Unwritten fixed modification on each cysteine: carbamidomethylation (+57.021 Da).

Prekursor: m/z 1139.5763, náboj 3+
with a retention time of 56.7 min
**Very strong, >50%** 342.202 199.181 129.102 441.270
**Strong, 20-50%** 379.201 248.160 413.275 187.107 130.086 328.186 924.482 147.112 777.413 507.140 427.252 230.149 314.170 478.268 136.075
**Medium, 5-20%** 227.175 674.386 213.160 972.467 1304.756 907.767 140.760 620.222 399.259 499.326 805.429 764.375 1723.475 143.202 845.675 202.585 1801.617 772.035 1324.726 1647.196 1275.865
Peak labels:
  147.11 y1
  248.16 y2
  379.20 y3
  478.27 y4
  777.41 y7
  924.48 y8
  227.18 b2
  342.20 b3
  441.27 b4
  129.10 y1-H2O
  130.09 y1-NH3
  230.15 y2-H2O
  972.47 y17-NH3^2+
  199.18 a2
  413.28 a4
  213.16 int. LV
  314.17 int. DVV
  328.19 int. IDV
  427.25 int. IDVV
  136.08 imm. Y
Sequence: IIDVVKTGIEQGSDAGYLCESQKFGELVMTK at M+1 (90%)
Chemical formula: C149H243N37O50S2; Calculated mass: 3414.7051 Da; Matched intensity: 73%; Cleavages seen: 9 of 30

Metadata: The material is from Homo sapiens. Conditions of this sample: clinical group: histologically normal; time: fetal; material: testis; extract: basic reversed-phase peptide fractionation; method: basic reversed-phase fractionation, LTQ Orbitrap Elite; fraction: 13. The sample was digested using trypsin. These are HCD spectra.